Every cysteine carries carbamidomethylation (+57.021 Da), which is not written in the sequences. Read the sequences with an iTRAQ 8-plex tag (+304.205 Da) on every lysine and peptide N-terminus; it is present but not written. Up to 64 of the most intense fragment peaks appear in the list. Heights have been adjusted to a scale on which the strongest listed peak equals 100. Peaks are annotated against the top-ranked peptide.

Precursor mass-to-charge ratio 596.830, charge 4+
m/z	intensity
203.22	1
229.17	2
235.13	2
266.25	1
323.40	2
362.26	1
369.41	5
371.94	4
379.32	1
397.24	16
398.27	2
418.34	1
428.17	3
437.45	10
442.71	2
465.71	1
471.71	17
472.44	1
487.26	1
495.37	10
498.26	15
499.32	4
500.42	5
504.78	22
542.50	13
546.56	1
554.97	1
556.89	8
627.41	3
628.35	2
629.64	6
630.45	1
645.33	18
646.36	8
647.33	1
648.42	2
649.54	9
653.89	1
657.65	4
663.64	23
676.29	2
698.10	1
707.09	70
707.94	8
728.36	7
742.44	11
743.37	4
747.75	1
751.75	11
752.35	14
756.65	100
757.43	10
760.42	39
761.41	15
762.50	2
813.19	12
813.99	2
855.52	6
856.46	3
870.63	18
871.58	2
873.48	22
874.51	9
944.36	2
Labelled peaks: [(397.24, "y4"), (498.26, "y5 +T"), (645.33, "y6 +F"), (323.40, "y6^2+"), (760.42, "y7 +D"), (873.48, "y8 +I"), (437.45, "y8^2+"), (369.41, "b1^2+ +K"), (442.71, "b2^2+ +F"), (500.42, "b3^2+ +D"), (556.89, "b4^2+ +L"), (649.54, "b6^2+ +GQ"), (707.09, "b7^2+ +D"), (756.65, "b8^2+ +V"), (813.19, "b9^2+ +I"), (870.63, "b10^2+ +D"), (751.75, "b15^3+"), (627.41, "y6-H2O"), (855.52, "y8-H2O"), (398.27, "y4 isotope"), (499.32, "y5 isotope"), (628.35, "y6-H2O isotope"), (646.36, "y6 isotope"), (761.41, "y7 isotope"), (856.46, "y8-H2O isotope"), (874.51, "y8 isotope")]
Matches:
* KFDLGQDVIDFTGHAL [very strong]
Elemental formula: C95[13C]14H170N26[15N]2O31 | Theoretical neutral mass: 2383.2997 Da | Intensity explained: 69% | Measured neutral mass: 2383.291 Da | Specificity: one end was not made by the enzyme

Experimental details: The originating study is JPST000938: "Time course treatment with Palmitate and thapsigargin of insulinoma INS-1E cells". Source organism: Rattus rattus. Recorded for this sample: material: INS-1E insulinoma cells; strain: INS-1E. Protease for the digest: trypsin. The fragmentation method was CID, and the measurements were made on LTQ Orbitrap Velos. Low-resolution MS/MS; allow 0.5 m/z on fragment masses.